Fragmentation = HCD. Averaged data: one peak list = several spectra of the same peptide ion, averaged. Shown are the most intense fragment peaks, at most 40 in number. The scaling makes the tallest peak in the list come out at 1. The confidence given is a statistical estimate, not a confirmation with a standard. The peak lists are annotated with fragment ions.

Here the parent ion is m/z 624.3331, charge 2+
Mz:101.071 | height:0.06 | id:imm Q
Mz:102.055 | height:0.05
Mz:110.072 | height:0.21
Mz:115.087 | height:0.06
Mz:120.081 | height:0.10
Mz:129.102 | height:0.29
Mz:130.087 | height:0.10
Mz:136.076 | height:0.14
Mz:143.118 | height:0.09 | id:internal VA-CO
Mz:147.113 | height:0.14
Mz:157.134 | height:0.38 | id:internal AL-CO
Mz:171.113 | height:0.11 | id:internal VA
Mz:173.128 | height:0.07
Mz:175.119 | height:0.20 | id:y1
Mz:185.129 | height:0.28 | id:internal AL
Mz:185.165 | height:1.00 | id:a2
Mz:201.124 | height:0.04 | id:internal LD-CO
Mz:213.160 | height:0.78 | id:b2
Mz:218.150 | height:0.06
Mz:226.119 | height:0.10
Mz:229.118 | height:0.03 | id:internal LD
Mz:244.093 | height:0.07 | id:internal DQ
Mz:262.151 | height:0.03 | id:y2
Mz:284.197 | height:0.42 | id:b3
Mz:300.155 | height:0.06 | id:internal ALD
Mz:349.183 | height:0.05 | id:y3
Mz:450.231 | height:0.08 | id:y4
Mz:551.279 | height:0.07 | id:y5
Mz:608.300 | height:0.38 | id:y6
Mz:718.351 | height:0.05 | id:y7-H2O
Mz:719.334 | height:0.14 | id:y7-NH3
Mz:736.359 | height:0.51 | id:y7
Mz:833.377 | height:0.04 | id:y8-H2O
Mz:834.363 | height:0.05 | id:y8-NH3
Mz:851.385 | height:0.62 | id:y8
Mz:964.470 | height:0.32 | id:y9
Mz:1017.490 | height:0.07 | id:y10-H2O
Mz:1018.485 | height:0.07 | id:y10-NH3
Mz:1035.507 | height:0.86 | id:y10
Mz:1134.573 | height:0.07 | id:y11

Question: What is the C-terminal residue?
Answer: Arginine, written R.

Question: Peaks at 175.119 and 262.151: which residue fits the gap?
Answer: The interval measures 87.032 and matches serine (S), residue mass 87.032.

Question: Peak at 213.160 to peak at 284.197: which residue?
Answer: Subtraction gives 71.037, which matches the residue mass of alanine (A) (71.037).

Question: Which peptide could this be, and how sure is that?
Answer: IVALDQGTTSSR (99%)